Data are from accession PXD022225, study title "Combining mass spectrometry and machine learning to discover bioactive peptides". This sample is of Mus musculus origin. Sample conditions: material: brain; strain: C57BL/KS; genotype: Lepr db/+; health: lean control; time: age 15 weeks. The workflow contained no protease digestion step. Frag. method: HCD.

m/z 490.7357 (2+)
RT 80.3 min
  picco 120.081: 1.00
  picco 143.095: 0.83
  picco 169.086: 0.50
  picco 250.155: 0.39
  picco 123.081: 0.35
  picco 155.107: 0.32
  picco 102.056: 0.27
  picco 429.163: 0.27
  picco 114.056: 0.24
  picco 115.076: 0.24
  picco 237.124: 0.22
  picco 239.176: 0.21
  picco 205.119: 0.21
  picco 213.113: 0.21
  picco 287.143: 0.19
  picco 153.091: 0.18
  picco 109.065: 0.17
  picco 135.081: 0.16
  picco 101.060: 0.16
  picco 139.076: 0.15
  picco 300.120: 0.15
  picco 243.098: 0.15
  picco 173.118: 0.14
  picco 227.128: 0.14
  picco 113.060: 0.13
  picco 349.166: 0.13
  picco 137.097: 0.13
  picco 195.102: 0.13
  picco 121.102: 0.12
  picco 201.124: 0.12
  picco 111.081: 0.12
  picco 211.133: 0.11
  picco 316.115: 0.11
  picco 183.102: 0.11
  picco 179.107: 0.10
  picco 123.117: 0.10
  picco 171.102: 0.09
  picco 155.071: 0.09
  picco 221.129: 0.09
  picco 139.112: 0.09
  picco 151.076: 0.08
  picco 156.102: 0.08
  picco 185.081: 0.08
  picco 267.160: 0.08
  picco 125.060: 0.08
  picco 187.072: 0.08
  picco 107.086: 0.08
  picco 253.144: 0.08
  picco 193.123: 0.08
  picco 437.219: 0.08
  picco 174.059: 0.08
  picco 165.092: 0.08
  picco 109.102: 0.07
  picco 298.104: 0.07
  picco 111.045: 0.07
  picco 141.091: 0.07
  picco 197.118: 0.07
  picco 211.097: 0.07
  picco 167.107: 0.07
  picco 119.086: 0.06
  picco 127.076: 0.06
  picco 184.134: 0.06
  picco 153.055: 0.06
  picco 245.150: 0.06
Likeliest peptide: (ac)-AEGEITTFA
Chance of being right: 98%
Theoretical neutral mass: 979.4498 Da; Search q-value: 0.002; Source protein: Fibroblast growth factor 1 (Fgf1, P61148); Neutral mass: 979.457 Da
Fragment annotation: 120.081 = imm(F), 102.056 = imm(E), 429.163 = b(4), 114.056 = b(1), 237.124 = y(2), 300.120 = b(3), 243.098 = b(2)